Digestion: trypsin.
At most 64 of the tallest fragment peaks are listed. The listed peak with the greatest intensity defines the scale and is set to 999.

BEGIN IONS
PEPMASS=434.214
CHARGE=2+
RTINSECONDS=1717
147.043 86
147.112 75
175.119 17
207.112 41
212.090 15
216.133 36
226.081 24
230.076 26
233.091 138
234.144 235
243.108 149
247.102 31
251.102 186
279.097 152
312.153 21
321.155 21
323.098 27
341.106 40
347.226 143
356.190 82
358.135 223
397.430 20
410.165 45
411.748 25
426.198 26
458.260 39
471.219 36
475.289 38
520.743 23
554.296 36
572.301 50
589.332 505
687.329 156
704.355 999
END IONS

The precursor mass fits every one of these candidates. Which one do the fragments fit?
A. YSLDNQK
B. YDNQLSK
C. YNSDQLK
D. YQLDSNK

Choice B, YDNQLSK. Matched ions (b and y): 3 for A, 7 for B, 2 for C and 2 for D.

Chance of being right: 0.99
Peak identities:
- y1, 147.112
- y2-18, 216.133
- int DN, 230.076
- y2, 234.144
- int NQ, 243.108
- a2, 251.102
- b2, 279.097
- y3, 347.226
- int NQL, 356.190
- int DNQ, 358.135
- y4-17, 458.260
- int DNQL, 471.219
- y4, 475.289
- y5-17, 572.301
- y5, 589.332
- y6-17, 687.329
- y6, 704.355